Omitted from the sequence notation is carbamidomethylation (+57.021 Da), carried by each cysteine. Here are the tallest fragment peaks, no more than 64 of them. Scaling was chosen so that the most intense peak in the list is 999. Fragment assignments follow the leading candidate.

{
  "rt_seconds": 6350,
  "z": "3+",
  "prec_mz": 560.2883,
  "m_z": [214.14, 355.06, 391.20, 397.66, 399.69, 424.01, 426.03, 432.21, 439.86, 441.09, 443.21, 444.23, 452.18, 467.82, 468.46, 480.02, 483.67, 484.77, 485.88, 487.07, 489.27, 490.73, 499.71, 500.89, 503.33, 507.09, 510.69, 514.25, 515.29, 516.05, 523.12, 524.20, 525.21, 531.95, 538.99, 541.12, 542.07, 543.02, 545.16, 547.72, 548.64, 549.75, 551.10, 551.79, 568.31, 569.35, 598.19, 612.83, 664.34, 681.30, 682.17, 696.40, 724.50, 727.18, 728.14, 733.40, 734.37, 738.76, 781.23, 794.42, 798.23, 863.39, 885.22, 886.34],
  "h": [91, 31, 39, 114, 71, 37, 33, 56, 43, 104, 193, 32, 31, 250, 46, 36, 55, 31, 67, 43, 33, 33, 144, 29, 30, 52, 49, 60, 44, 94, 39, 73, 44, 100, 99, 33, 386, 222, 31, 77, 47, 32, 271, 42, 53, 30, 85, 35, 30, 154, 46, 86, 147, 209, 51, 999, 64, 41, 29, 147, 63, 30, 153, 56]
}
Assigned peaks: y13^2 733.40, b10-H2O^2 467.82, y5 727.18, y7^2 443.21, b7 681.30, y7 885.22, y13-H2O^2 724.50, b8 794.42, y8^2 499.71, b8^2 397.66, b9^2 441.09, b2 214.14, b13^2 696.40, y4 598.19, y6 798.23, y7 isotope 886.34, b6 568.31, y5 isotope 728.14, b7 isotope 682.17, y10^2 612.83, b9-H2O 863.39
Proposed sequence: VNPGSIILSAEM[Oxidation]M[Dioxidation]LR 0.90
Modifications: oxidation on M12 and dioxidation on M13
Theoretical neutral mass: 1677.8430 Da
Precursor mass error: +0.1 ppm
Backbone bonds with an ion: 9 of 14
Source protein: Isocitrate dehydrogenase [NADP] (icd, P08200)
Protein positions: 351-365
Taxon: Escherichia coli
Precursor neutral mass: 1677.843 Da
Residues whose order the peaks leave open: V1-N2, P3-S5, M12-M13, L14-R15

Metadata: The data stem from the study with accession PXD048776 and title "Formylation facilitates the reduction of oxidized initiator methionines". Species: Escherichia coli. The study asks how formylation or acetylation of initiator methionines affects their oxidation and their enzymatic reduction by methionine sulfoxide reductases. These two runs appear to be in vitro assays of a formylated MobB N-terminal substrate reduced by MsrA or by MsrB. Conditions of this sample: method: C18 nanoLC, Orbitrap Fusion Lumos, positive mode, DDA CID. The digest was prepared with trypsin. Frag. method: CID. MS2 resolution: low (0.5 m/z tolerance).